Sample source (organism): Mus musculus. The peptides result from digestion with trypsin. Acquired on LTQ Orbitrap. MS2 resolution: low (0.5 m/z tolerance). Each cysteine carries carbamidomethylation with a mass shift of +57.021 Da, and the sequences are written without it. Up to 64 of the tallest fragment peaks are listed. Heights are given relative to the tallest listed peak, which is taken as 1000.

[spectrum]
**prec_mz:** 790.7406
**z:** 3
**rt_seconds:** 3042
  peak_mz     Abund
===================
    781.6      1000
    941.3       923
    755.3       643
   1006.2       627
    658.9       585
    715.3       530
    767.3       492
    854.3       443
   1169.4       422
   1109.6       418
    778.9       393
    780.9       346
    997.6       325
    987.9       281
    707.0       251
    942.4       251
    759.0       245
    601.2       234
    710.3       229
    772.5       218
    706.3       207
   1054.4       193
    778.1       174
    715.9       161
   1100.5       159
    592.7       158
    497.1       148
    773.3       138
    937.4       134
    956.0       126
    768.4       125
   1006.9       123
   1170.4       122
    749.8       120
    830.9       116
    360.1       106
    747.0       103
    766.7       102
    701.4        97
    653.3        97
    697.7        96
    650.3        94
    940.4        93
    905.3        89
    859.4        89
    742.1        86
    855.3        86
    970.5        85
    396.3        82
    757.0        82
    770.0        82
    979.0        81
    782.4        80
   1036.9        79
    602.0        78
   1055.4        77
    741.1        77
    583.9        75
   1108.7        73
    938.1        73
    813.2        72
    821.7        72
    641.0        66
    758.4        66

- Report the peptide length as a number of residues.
  23 residues.

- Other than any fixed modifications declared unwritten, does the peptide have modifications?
  Yes, it carries a heavy SILAC label on K4 and a heavy SILAC label on K23.

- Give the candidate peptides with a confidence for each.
  TPVK(+6.02)EPNSENVDISSGGGVTGWK(+6.02)
Posterior probability: 99%

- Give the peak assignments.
  396.3 y3, 497.1 y4, 601.2 b11++, 653.3 y6, 658.9 b12++, 710.3 y7, 715.3 b13++, 755.3 b7-NH3, 759.0 b14++, 767.3 y8, 768.4 y8 iso1, 772.5 b7, 773.3 b7 iso1, 821.7 b16-H2O++, 830.9 b16++, 854.3 y9, 855.3 y9 iso1, 859.4 b8 or b17++, 905.3 y18++, 937.4 b19++, 941.3 y10, 942.4 y10 iso1, 979.0 b20-H2O++, 987.9 b20++, 1036.9 y20++, 1054.4 y11, 1055.4 y11 iso1, 1100.5 b22-H2O++, 1109.6 b22++, 1169.4 y12, 1170.4 y12 iso1

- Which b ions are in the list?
  b7, b11, b12, b13, b14, b16, b19, b20 and b22.

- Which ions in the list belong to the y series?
  y3, y4, y6, y7, y8, y9, y10, y11, y12, y18 and y20.

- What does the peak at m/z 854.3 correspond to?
  That peak, m/z 854.3, is y9: the last 9 residues (SGGGVTGWK), charge 1+.

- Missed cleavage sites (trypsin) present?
  No.